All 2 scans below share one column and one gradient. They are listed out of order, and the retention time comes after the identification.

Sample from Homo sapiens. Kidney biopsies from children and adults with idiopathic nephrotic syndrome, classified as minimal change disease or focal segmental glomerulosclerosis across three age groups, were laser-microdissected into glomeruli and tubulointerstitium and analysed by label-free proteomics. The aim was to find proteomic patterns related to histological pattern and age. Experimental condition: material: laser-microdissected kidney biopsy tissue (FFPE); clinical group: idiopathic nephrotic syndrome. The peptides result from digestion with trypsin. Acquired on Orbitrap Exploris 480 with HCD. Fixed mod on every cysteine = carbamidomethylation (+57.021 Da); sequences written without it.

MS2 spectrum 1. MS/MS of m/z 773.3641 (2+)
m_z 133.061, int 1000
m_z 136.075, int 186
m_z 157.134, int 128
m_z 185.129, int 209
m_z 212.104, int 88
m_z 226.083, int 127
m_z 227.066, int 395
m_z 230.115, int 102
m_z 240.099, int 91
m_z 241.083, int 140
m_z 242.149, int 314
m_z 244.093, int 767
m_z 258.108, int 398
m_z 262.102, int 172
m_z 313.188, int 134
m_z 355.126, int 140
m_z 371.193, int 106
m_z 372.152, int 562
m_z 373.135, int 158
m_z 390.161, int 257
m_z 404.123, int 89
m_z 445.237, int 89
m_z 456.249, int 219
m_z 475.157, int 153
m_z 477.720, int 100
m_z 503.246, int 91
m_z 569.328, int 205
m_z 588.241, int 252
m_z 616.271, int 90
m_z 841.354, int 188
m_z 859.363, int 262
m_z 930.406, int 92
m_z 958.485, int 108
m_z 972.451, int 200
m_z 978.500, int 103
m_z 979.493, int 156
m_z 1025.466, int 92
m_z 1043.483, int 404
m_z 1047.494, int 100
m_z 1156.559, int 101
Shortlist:
- IADQCPSSLAIQEN | 99%
Explained peaks: y1 133.061; a2 157.134; b2 185.129; internal-QE-CO 230.115; internal-QE-H2O 240.099; internal-IQ 242.149; y2-H2O 244.093; internal-QE 258.108; y2 262.102; internal-AIQ 313.188; internal-IQE 371.193; y3-H2O 372.152; y3-NH3 373.135; y3 390.161; internal-DQC 404.123; internal-ADQC 475.157; y4 503.246; internal-PSSLAI 569.328; b5 588.241; b8-H2O 841.354; b8 859.363; y9 958.485; b9 972.451; b10-H2O 1025.466; b10 1043.483; b11 1156.559
tR = 51.5 min

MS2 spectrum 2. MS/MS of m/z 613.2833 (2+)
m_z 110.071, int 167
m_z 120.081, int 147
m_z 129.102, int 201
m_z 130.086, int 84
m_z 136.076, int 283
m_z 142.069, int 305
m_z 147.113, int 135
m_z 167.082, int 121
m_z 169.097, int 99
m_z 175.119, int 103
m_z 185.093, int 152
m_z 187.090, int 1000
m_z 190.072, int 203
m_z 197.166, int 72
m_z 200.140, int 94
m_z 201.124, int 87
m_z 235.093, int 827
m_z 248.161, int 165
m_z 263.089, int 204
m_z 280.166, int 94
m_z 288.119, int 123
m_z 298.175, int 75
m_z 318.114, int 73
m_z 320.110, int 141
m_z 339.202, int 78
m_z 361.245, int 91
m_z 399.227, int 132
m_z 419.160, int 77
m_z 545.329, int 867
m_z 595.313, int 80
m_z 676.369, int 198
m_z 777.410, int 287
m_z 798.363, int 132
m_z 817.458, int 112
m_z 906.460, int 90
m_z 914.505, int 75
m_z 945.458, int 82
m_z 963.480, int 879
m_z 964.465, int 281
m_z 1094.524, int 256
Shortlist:
- MMGETMPSITK | 99%
Explained peaks: y1-H2O 129.102; y1-NH3 130.086; y1 147.113; internal-PS-H2O 167.082; internal-PS 185.093; internal-SI 201.124; a2 235.093; y2 248.161; b2 263.089; internal-PSI-H2O 280.166; internal-GET 288.119; internal-PSI 298.175; internal-MGE 318.114; b3 320.110; y3 361.245; internal-PSIT 399.227; internal-MGET 419.160; y5 545.329; y6 676.369; y8 906.460; y9 963.480; y10 1094.524
tR = 49.1 min